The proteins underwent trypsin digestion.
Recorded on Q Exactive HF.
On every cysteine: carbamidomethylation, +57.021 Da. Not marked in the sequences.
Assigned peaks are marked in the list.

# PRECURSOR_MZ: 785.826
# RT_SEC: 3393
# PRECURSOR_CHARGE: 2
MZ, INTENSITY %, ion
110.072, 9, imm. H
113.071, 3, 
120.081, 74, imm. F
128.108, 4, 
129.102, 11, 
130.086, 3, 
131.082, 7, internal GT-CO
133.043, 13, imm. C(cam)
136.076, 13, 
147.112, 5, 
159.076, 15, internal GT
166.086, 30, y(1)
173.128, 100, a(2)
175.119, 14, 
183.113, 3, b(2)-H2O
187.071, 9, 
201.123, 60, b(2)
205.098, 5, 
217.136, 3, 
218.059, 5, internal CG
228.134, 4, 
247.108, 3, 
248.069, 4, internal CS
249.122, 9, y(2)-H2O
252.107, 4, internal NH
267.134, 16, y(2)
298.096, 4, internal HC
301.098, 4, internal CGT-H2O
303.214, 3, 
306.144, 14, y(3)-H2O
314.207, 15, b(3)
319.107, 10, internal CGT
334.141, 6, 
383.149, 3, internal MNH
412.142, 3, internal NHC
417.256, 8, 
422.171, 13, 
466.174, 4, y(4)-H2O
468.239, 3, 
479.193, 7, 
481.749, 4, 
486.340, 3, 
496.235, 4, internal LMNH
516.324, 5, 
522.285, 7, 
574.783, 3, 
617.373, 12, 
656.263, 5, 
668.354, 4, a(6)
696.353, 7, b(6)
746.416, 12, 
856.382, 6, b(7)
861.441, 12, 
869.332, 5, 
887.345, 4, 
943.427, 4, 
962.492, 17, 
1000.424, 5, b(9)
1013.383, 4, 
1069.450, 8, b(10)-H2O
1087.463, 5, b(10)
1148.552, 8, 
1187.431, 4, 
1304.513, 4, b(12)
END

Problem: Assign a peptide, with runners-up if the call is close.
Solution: TVLMNHCSGSCGTF, near certain, 99%

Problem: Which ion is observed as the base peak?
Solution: The m/z 173.128 peak is a(2), meaning the first 2 residues (TV), charge 1+, minus CO.

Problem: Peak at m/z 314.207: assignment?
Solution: The peak at m/z 314.207 comes from b(3), that is, the first 3 residues (TVL), charge 1+.

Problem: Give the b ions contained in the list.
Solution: b2, b3, b6, b7, b9, b10 and b12.